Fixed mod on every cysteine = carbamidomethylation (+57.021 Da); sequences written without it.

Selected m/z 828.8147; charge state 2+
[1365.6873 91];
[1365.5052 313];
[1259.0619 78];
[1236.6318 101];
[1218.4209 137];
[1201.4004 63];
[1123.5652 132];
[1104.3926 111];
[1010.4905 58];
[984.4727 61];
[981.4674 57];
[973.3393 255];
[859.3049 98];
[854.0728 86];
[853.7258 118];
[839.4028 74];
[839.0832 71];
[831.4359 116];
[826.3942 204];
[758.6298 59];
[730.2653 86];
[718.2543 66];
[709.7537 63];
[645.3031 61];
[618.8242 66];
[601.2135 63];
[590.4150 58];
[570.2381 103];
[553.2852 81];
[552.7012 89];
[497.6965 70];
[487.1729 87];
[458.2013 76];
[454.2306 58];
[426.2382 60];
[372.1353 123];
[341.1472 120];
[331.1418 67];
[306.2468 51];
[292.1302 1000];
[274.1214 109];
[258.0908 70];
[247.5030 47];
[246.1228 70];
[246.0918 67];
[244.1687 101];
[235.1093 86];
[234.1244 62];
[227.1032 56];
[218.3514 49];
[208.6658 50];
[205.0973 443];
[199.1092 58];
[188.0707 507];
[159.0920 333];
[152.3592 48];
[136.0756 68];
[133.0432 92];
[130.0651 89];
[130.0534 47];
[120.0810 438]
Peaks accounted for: 205.10 is y1 +W, 292.13 is y2 +S, 258.09 is b2 +CP, 372.14 is b3 +N, 570.24 is b5 +PT, 730.27 is b6 +C, 859.30 is b7 +E, 973.34 is b8 +N, 1104.39 is b9 +M, 1218.42 is b10 +N, 1365.51 is b11 +F, 274.12 is y2-H2O, 1201.40 is b10-NH3, 133.04 is a1, 199.11 is int. PT, 235.11 is int. FS, 246.09 is int. NM, 120.08 is immonium F, 159.09 is immonium W
Likeliest peptide: CPNPTCENMNFSW
ID confidence: 98%
Modified residues: only the fixed ones | Monoisotopic mass: 1655.6167 Da | Error: -1.1 ppm | Intensity explained: 52% | Cleavages seen: 10 of 12 | Observed mass: 1655.615 Da | Cleavage: one end was not made by the enzyme

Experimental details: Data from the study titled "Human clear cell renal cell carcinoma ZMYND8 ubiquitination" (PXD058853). Biological source: Homo sapiens. Conditions of this sample: strain: HEK293T; material: cell lysate immunoprecipitate; genotype: overexpression of tagged ZMYND8, ubiquitin and SPOP. enzyme=trypsin. Which instrument? LTQ Orbitrap Elite. The software merged each recognised isotope cluster into one peak at charge 1.